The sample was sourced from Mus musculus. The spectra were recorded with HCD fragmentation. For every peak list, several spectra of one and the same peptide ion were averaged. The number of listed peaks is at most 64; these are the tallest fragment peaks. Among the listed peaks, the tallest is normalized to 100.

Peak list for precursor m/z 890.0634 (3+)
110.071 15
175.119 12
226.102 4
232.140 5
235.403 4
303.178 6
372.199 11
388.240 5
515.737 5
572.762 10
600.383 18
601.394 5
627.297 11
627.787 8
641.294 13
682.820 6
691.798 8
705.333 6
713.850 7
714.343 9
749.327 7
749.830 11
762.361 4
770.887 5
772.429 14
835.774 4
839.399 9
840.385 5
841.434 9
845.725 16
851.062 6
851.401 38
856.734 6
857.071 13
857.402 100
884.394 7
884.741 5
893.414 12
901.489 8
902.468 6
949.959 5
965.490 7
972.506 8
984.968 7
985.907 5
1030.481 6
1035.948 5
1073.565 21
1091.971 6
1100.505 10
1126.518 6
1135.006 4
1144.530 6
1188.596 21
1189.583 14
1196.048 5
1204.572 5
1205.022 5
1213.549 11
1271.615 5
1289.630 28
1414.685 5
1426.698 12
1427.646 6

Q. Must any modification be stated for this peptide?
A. Modified: yes (an iTRAQ 4-plex tag on the N-terminus and phosphorylation on S3).

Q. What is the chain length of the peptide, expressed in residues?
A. 24 amino acid residues.

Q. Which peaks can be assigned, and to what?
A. [(110.071, "immonium H"), (175.119, "y1"), (232.140, "b1"), (303.178, "b2"), (372.199, "b3-H3PO4"), (388.240, "y4"), (515.737, "b9-H3PO4++"), (572.762, "b10-H3PO4++"), (600.383, "y6"), (601.394, "y6 13C"), (641.294, "b11-H3PO4++"), (691.798, "b12-H3PO4++"), (705.333, "y14-NH3++"), (713.850, "y14++"), (714.343, "y14++ 13C"), (749.327, "b13-H3PO4++"), (749.830, "b13-H3PO4++ 13C"), (762.361, "y15-NH3++"), (770.887, "y15++"), (772.429, "y8"), (839.399, "y16++"), (857.402, "precursor-H3PO4+++"), (884.394, "precursor-NH3+++"), (884.741, "precursor-NH3+++ 13C"), (893.414, "b8-H3PO4"), (901.489, "y9"), (972.506, "y10"), (984.968, "y19++"), (985.907, "b18-H3PO4++"), (1030.481, "b9-H3PO4"), (1073.565, "y11"), (1091.971, "b20-H3PO4++"), (1144.530, "b10-H3PO4"), (1188.596, "y12"), (1189.583, "y12 13C"), (1271.615, "y13-H2O"), (1289.630, "y13"), (1426.698, "y14")]

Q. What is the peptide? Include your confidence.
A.
  [+144.1021]-SAS[+79.9663]TESGFHNHTDTAEGDVLAAAR (prob. 85%)
  [+144.1021]-SAST[+79.9663]ESGFHNHTDTAEGDVLAAAR (prob. 10%)
These differ only in where the modification sits.

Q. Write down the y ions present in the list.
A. y1, y4, y6, y8, y9, y10, y11, y12, y13, y14, y15, y16 and y19.

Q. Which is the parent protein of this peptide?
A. Amyloid-beta A4 precursor protein-binding family A member 1 (Apba1, B2RUJ5), residues 82 to 105.